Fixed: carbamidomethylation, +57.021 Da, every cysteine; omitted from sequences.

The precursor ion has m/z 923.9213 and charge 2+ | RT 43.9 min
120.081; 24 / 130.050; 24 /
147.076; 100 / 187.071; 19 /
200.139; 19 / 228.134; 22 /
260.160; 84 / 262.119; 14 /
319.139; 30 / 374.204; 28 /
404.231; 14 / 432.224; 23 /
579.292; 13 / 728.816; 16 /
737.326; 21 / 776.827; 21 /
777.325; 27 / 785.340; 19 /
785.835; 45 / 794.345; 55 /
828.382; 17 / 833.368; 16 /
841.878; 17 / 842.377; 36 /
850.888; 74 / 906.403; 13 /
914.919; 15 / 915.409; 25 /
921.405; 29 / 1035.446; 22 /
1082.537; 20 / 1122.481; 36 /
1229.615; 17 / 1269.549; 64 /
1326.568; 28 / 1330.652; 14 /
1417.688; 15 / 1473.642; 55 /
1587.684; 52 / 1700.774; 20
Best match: GEENSTFRNSFGFNIQ [confident, 99%]
PTMs: none | Elemental formula: C80H115N23O28 | Theoretical neutral mass: 1845.8282 Da | Explained intensity: 90% | Bonds covered: 13 of 15 | Measured neutral mass: 1845.828 Da
Assignments: 147.076 -> y(1) | 260.160 -> y(2) | 850.888 -> b(15)++ | 1269.549 -> b(11) | 1473.642 -> b(13) | 794.345 -> b(14)++ | 1587.684 -> b(14) | 785.835 -> b(14)-NH3++ | 842.377 -> b(15)-NH3++ | 1122.481 -> b(10) | 319.139 -> int. GFN | 921.405 -> b(8) | 1326.568 -> b(12) | 374.204 -> y(3) | 915.409 -> p-NH3++ | 130.050 -> y(1)-NH3 | 120.081 -> Imm-F | 432.224 -> int. GFNI | 1035.446 -> b(9) | 228.134 -> int. NI | 737.326 -> b(13)++ | 1700.774 -> b(15) | 1082.537 -> y(9) | 785.340 -> b(14)-H2O++ | 200.139 -> int. NI-CO | 187.071 -> b(2) | 841.878 -> b(15)-H2O++ | 1229.615 -> y(10) | 728.816 -> b(13)-NH3++ | 914.919 -> p-H2O++ | 1417.688 -> y(12) | 262.119 -> int. FN | 1330.652 -> y(11)

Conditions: The sample: run type: standard. Acquired with HCD fragmentation. The sample consists of synthetic peptides.